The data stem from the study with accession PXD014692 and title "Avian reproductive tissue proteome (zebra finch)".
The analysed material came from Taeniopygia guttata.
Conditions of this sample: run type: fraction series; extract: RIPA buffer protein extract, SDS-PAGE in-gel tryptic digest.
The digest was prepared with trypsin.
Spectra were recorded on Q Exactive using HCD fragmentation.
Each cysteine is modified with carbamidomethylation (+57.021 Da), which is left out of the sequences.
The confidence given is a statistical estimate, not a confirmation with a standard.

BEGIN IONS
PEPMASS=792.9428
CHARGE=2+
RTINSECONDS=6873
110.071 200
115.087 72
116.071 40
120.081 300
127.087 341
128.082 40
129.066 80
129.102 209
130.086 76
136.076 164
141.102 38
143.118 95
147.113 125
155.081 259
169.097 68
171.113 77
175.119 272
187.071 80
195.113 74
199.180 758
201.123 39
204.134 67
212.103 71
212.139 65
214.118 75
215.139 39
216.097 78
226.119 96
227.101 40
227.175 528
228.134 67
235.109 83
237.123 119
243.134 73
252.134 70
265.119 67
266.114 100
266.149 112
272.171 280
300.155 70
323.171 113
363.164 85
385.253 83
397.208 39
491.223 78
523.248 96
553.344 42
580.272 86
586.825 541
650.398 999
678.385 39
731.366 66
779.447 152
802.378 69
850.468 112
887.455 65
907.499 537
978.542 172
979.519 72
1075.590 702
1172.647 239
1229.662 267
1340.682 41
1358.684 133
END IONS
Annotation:
175.12 → y1
272.17 → y2
385.25 → y3
553.34 → y5
650.40 → y6
779.45 → y7
907.50 → y9
978.54 → y10
1075.59 → y11
1172.65 → y12
586.83 → y12^2+
1229.66 → y13
227.18 → b2
678.39 → b7
1340.68 → y14-18
199.18 → a2
127.09 → int. GP-28
129.07 → int. AG
141.10 → int. PA-28
155.08 → int. GP
169.10 → int. PA
187.07 → int. EG
195.11 → int. PP
215.14 → int. LE-28
226.12 → int. PAG
227.10 → int. EP
243.13 → int. LE
252.13 → int. GPP
266.15 → int. PPA
300.16 → int. LEG
323.17 → int. GPPA
397.21 → int. LEGP
523.25 → int. PPAGAE
Interpretation: LLEGPPAGAEPPALPR, 99%
PTMs: none
Chemical formula: C72H117N19O21
Precursor error: +2.5 ppm
Explained intensity: 71%
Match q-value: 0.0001
Species: Taeniopygia guttata